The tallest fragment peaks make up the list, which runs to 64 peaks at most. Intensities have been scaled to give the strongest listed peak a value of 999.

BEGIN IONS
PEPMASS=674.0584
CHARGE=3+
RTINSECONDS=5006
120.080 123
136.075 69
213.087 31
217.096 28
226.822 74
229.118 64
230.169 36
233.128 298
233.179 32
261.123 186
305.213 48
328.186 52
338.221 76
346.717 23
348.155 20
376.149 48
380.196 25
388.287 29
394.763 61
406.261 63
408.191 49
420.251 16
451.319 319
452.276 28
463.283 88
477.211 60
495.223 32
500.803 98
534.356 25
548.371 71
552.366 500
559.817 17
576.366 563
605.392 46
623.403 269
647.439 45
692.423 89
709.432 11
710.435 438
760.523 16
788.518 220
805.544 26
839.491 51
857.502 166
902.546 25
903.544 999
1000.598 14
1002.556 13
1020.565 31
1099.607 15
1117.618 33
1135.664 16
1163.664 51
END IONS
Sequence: [+304.2071]-TGLVLDPYFSATK[+304.2071]
Match confidence: 99%
Modified residues: a TMTpro tag on the N-terminus and a TMTpro tag on K13
Precursor error: -0.2 ppm
Intensity explained: 88%
Bonds covered: 11 of 12
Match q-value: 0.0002
Observed mass: 2019.153 Da
Annotation:
120.080 Imm-F
136.075 Imm-Y
213.087 internal-DP
229.118 internal-LD
233.128 internal-PY-CO
261.123 internal-PY
305.213 tag ion
328.186 internal-VLD
346.717 y4-H2O^2
376.149 internal-DPY
406.261 b1
408.191 internal-PYF
420.251 y5-H2O^2
451.319 y1
463.283 b2
495.223 internal-PYFS
534.356 y2-H2O
548.371 a3
552.366 y2
576.366 b3
605.392 y3-H2O
623.403 y3
692.423 y4-H2O
710.435 y4
760.523 a5
788.518 b5
839.491 y5-H2O
857.502 y5
903.544 b6
1000.598 b7
1002.556 y6-H2O
1020.565 y6
1099.607 y7-H2O
1117.618 y7
1135.664 a8
1163.664 b8

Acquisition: This sample is of Bdellovibrio bacteriovorus HD100 origin. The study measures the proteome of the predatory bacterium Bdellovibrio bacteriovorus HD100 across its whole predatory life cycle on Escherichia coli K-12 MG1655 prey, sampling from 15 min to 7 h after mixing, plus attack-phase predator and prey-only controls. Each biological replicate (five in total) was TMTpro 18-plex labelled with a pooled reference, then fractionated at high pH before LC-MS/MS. The digesting enzyme was trypsin. The experiment used Orbitrap Fusion Lumos as its mass spectrometer.